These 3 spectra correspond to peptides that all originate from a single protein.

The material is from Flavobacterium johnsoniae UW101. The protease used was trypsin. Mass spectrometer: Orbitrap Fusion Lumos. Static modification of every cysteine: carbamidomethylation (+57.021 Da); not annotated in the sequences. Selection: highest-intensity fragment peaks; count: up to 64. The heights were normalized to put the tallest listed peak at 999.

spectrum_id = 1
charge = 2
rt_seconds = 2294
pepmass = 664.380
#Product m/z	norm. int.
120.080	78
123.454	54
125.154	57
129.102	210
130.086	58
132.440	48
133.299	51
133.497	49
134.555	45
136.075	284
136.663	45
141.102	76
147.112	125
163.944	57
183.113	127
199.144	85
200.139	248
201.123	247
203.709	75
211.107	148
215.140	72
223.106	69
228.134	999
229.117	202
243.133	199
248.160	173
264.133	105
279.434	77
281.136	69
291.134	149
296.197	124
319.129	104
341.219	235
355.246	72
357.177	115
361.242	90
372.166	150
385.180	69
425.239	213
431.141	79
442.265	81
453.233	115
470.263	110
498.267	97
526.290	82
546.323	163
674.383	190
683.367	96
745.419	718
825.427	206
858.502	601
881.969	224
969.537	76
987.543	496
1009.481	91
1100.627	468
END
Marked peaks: 147.112: y1 +K, 248.160: y2 +T, 361.242: y3 +I, 546.323: y5 +NA, 674.383: y6 +Q, 745.419: y7 +A, 858.502: y8 +I, 987.543: y9 +E, 1100.627: y10 +L, 228.134: b2 +IN, 341.219: b3 +L, 470.263: b4 +E, 129.102: y1-H2O, 130.086: y1-NH3, 969.537: y9-H2O, 211.107: b2-NH3, 453.233: b4-NH3, 200.139: a2, 442.265: a4, 215.140: int(IT), 243.133: int(LE), 357.177: int(NLE), 385.180: int(AQNA)
Ranking:
1) INLEIAQNAITK (99%)

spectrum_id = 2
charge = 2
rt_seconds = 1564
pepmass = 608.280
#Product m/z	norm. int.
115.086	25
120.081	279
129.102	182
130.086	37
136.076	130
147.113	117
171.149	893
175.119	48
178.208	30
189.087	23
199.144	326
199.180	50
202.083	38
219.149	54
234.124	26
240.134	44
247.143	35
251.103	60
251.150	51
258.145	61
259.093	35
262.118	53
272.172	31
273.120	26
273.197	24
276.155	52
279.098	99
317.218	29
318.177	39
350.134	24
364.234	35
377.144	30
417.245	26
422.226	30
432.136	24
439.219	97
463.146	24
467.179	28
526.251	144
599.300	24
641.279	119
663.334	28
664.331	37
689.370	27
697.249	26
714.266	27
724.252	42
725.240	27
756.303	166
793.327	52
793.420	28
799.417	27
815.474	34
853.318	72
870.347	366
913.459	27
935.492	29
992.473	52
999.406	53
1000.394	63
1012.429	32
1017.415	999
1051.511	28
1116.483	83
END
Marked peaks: 147.113: y1 +K, 276.155: y2 +E, 439.219: y3 +Y, 526.251: y4 +S, 641.279: y5 +D, 756.303: y6 +D, 870.347: y7 +N, 1017.415: y8 +F, 1116.483: y9 +V, 199.144: b2 +VV, 129.102: y1-H2O, 130.086: y1-NH3, 258.145: y2-H2O, 853.318: y7-NH3, 999.406: y8-H2O, 1000.394: y8-NH3, 171.149: a2, 219.149: int(VF-CO), 234.124: int(FN-CO), 247.143: int(VF), 251.103: int(SY), 262.118: int(FN), 377.144: int(FND), 432.136: int(NDDS), 120.081: imm. F, 136.076: imm. Y
Ranking:
1) VVFNDDSYEK (99%)

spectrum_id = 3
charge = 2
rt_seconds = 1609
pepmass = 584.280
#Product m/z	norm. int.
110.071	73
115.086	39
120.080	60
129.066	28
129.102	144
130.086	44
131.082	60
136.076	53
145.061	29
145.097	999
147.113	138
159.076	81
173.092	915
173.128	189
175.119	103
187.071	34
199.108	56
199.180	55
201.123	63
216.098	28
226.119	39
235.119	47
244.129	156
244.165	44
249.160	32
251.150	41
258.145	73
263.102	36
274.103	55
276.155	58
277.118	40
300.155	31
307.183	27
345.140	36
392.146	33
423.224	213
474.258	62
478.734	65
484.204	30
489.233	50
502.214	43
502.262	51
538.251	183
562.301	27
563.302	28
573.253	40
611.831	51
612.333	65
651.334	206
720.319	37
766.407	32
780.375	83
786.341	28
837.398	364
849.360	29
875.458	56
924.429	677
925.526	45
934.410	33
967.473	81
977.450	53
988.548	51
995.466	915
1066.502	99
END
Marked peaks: 147.113: y1 +K, 276.155: y2 +E, 423.224: y3 +F, 538.251: y4 +D, 651.334: y5 +L, 780.375: y6 +E, 837.398: y7 +G, 924.429: y8 +S, 995.466: y9 +A, 1066.502: y10 +A, 173.092: b2 +TA, 244.129: b3 +A, 129.102: y1-H2O, 130.086: y1-NH3, 258.145: y2-H2O, 977.450: y9-H2O, 489.233: y9-H2O²⁺, 226.119: b3-H2O, 145.097: a2, 131.082: int(AS-CO), 145.061: int(SG), 159.076: int(AS), 187.071: int(GE), 216.098: int(ASG), 263.102: int(DF), 274.103: int(SGE), 277.118: int(FE), 300.155: int(GEL), 345.140: int(ASGE), 392.146: int(DFE), 120.080: imm. F
Ranking:
1) TAASGELDFEK (99%)

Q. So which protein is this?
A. beta-N-acetylhexosaminidase (Fjoh_2118, A5FI29).

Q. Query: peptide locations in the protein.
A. VVFNDDSYEK (63-72), TAASGELDFEK (352-362), INLEIAQNAITK (366-377).

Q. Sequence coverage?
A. 6%, that is 33 of 537 residues.